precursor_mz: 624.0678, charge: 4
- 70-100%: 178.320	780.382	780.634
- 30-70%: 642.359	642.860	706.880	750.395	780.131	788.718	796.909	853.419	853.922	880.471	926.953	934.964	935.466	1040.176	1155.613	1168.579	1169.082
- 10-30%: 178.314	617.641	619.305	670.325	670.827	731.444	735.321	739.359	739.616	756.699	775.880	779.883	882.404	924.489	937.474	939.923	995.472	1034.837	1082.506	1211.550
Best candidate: LIPFKDTADHKESLFSYYYR
Reliability: very strong, 99%
Elemental formula: C118H169N27O33 | Monoisotopic mass: 2492.2376 Da | Error: +1.8 ppm | Explained intensity: 37% | Bond coverage: 9 of 19
Annotated peaks:
1169.08 → c19²⁺ isotope
706.88 → c12²⁺
880.47 → c15²⁺
750.40 → c13²⁺
788.72 → z19³⁺
642.86 → c11²⁺ isotope
642.36 → c11²⁺
1155.61 → c10
1168.58 → c19²⁺
1082.51 → z8
735.32 → z5
939.92 → z15²⁺
995.47 → z7
670.83 → z10²⁺ isotope
731.44 → c6
1211.55 → z9
670.33 → z10²⁺

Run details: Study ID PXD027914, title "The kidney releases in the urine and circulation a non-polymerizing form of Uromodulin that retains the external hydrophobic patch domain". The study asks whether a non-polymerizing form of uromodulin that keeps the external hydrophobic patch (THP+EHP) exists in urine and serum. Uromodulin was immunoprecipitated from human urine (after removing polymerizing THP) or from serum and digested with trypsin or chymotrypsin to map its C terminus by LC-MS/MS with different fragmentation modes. The sample: organism: Homo sapiens; method: Orbitrap Fusion Lumos, trypsin digest, EThcD. Protein cleavage by trypsin. Fragmented using EThcD.